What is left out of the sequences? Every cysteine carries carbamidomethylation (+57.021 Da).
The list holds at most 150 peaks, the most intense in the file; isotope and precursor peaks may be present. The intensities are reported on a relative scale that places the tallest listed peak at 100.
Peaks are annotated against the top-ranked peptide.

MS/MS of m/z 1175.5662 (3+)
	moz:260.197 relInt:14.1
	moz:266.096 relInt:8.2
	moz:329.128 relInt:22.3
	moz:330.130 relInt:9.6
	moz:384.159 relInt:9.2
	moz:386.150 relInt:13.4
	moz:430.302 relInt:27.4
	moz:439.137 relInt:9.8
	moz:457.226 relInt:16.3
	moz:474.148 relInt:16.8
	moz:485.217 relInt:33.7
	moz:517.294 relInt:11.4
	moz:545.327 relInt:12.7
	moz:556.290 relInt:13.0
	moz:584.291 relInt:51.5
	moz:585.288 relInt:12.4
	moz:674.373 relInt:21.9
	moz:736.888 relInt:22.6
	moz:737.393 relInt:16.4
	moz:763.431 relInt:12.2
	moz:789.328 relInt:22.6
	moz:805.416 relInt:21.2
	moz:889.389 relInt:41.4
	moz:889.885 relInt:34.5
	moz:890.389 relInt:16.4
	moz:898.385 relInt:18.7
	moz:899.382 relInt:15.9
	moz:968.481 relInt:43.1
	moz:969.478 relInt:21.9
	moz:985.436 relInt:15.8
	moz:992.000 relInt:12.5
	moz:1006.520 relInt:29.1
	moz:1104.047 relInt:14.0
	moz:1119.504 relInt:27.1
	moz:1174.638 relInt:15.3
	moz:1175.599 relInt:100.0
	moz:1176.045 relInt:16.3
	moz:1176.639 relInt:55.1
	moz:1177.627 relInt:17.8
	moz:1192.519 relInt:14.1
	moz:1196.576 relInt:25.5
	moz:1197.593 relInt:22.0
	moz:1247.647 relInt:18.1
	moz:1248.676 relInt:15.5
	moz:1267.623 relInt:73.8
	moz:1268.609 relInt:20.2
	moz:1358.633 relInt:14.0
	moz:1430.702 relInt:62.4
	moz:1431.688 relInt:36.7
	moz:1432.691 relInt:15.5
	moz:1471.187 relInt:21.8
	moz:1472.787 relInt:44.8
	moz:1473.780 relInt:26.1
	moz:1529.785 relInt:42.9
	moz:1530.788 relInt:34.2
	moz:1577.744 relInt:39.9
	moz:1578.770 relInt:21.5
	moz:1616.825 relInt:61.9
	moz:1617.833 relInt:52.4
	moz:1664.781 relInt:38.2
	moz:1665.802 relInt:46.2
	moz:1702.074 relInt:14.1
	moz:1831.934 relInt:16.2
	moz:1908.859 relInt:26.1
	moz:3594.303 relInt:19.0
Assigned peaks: y_15+ (1616.825) | y_15+ isotope (1617.833) | b_6+ (584.291) | y_13+ (1472.787) | y_14+ (1529.785) | b_17-H2O++ (889.389) | b_17-H2O++ isotope (889.885) | y_14+ isotope (1530.788) | b_5+ (485.217) | y_8+ (1006.520) | y_13+ isotope (1473.780) | b_18+ (1908.859) | y_13++ (736.888) | b_15-H2O++ (789.328) | b_3+ (329.128) | y_27++ (1471.187) | b_17++ (898.385) | y_11+ (1247.647) | y_13++ isotope (737.393) | b_17-H2O++ 2nd isotope (890.389) | y_2+ (260.197) | b_4+ (386.150) | a_6+ (556.290) | y_6+ (763.431) | y_4+ (517.294) | b_3+ isotope (330.130)
Candidate peptides:
1. CPAGVVPACHNSEDTVTISGPQAAVNEFVEQLK: probable, 90%
Modifications: only the fixed ones
Chemical formula: C150H238N42O52S2
Monoisotopic mass: 3523.6712 Da
Precursor error: +1.6 ppm
Intensity explained: 41%
Cleavages seen: 13 of 32
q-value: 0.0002
Protein match: Fatty acid synthase (Fasn, P19096)
Species: Mus musculus
Precursor neutral mass: 3523.677 Da
Order not fixed by the main ion series: C1-A3, P7-T17, P21-Q22, A23-V25, N26-E27, F28-V29, E30-Q31, L32-K33

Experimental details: The sample comes from Mus musculus. Digestion protease: trypsin. Instrument used: Q Exactive. Fragmentation used: HCD.